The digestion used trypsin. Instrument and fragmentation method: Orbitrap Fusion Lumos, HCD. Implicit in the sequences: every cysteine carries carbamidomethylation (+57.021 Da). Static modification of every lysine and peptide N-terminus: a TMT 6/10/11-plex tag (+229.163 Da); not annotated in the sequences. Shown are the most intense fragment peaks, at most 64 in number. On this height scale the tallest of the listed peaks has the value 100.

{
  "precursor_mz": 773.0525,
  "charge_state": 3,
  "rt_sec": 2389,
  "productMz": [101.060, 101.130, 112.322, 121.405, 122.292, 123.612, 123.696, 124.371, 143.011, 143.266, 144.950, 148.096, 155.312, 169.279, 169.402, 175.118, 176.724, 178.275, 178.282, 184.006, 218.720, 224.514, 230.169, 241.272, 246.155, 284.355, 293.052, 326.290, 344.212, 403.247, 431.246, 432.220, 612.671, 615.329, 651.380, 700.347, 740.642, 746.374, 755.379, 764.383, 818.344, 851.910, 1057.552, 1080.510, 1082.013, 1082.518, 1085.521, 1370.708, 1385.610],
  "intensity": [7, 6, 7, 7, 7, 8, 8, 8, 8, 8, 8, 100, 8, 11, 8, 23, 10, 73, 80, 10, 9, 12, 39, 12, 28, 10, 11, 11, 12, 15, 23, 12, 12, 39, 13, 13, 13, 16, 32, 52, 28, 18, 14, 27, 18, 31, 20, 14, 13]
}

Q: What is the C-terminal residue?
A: Arginine, symbol R.

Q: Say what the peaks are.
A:
ion	m/z
y1+	175.118
y2+	246.155
y4+	432.220
y7+	818.344
y13++	851.910
b1+	344.212
b2+	431.246
b4+	615.329
b8+	1085.521
a2+	403.247
cleaved tag	230.169

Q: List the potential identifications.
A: NSPSPQMNGKPCEGEAR
ID confidence: confident, 99%

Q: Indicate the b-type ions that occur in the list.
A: b1, b2, b4 and b8.

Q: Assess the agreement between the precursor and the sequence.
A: Error 0.0 ppm vs. calculated m/z 773.0525.